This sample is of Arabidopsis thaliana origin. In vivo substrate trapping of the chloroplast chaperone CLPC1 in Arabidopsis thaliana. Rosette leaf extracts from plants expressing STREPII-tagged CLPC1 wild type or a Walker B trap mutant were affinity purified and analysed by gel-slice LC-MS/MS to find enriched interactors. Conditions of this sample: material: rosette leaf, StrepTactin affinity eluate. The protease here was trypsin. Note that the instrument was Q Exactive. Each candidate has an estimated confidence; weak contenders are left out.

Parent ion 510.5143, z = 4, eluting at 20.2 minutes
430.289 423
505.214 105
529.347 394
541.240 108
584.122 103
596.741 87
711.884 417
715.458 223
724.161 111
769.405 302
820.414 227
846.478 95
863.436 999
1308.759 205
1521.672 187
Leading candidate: IAESTDGRPHEMSVVAALR, probable, 90%
Chemical formula: C85H143N27O29S; Share of listed intensity explained: 61%; Bond coverage: 6 of 18; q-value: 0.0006; Residues whose order the peaks leave open: I1-E3, S4-T5, G7-E11, S13-V14, V15-R19
Explained peaks:
y16^2 863.436
y13^2 711.884
y5 529.347
y14^2 769.405
y7 715.458
y8 846.478